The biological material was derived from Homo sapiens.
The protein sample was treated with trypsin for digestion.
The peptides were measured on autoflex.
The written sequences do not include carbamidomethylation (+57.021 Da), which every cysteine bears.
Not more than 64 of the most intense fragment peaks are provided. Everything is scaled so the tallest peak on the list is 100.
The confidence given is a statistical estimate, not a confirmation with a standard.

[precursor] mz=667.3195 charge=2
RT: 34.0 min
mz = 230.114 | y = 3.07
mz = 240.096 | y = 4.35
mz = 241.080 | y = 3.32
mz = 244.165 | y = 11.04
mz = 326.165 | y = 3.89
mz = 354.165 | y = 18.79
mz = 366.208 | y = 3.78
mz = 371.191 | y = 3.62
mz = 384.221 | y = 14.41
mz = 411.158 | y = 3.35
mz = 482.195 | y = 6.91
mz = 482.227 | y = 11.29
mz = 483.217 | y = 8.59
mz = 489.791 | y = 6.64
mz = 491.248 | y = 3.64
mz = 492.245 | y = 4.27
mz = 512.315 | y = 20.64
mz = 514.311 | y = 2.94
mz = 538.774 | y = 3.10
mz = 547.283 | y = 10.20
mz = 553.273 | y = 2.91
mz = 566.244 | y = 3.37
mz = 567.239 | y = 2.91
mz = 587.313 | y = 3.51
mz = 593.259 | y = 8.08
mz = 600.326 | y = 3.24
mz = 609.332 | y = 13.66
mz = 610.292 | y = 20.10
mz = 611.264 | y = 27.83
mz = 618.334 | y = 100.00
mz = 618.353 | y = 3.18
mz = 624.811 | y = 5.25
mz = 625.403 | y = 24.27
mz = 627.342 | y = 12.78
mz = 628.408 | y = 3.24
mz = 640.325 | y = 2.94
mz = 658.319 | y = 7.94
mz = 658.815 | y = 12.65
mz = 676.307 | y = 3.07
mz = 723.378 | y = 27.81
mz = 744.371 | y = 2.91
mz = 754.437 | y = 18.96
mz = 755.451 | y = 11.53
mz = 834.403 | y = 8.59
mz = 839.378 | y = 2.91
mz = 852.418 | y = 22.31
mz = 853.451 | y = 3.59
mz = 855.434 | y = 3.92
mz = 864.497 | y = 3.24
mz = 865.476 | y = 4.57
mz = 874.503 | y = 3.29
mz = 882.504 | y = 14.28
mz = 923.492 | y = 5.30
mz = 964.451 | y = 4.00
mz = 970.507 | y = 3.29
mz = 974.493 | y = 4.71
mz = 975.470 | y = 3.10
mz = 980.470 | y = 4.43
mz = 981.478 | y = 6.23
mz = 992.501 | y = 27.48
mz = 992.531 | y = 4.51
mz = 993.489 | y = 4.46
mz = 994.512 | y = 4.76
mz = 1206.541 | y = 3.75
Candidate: (pyro)-QEIQELKAS(ph)PK, probability 0.99
Molecular formula: C55H93N14O22P
Calculated mass: 1332.6326 Da
Error: -6.1 ppm
Matched intensity: 72%
Bond coverage: 8 of 10
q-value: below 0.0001
Source protein: Vacuolar protein sorting-associated protein 11 homolog (VPS11, Q9H270)
Order taken from the database: Q1-E2, P10-K11
Marked peaks:
- b_2, 241.08
- y_2, 244.17
- a_3, 326.17
- b_3, 354.17
- int EIQ, 371.19
- y_4-H3PO4, 384.22
- y_3, 411.16
- y_4, 482.20
- b_4, 482.23
- y_5-H3PO4, 512.32
- y_9-NH3^2, 538.77
- y_9^2, 547.28
- b_5-H2O, 593.26
- y_5, 610.29
- b_5, 611.26
- p-H3PO4^2, 618.33
- y_6-H3PO4, 625.40
- p-H2O^2, 658.32
- p-NH3^2, 658.82
- y_6, 723.38
- y_7-H3PO4, 754.44
- y_7-H2O, 834.40
- y_7, 852.42
- y_8-H3PO4, 882.50
- b_8, 923.49
- y_8, 980.47
- b_9-H3PO4, 992.50